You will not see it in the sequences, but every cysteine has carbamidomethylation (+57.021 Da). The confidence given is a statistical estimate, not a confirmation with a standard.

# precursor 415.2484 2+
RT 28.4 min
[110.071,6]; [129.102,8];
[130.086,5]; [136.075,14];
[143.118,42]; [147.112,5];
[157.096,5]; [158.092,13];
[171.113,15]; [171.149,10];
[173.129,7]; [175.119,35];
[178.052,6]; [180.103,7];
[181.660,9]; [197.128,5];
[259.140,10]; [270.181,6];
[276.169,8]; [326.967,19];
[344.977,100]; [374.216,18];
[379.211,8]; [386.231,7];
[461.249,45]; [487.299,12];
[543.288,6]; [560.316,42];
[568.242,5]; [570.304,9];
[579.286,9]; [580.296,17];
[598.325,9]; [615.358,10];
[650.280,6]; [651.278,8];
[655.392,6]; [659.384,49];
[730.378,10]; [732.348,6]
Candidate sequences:
1) AVVVGQTR (0.99)
PTMs: none
Monoisotopic mass: 828.4818 Da
Explained intensity: 46%
Cleavages seen: 5 of 7
Organism: Mycobacterium tuberculosis
Neutral mass: 828.482 Da
Residues whose order the peaks leave open: A1-V2, G5-Q6
Assigned peaks:
129.102	VG-CO internal
143.118	a(2)
157.096	VG internal
158.092	y(1)-NH3
171.113	b(2)
175.119	y(1)
259.140	y(2)-NH3
270.181	b(3)
276.169	y(2)
461.249	y(4)
543.288	y(5)-NH3
560.316	y(5)
659.384	y(6)

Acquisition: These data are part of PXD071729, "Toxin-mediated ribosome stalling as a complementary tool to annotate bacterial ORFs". The sample analysed here came from Mycobacterium tuberculosis H37Rv. The peptides come from proteins digested with trypsin. Acquired on Orbitrap Eclipse.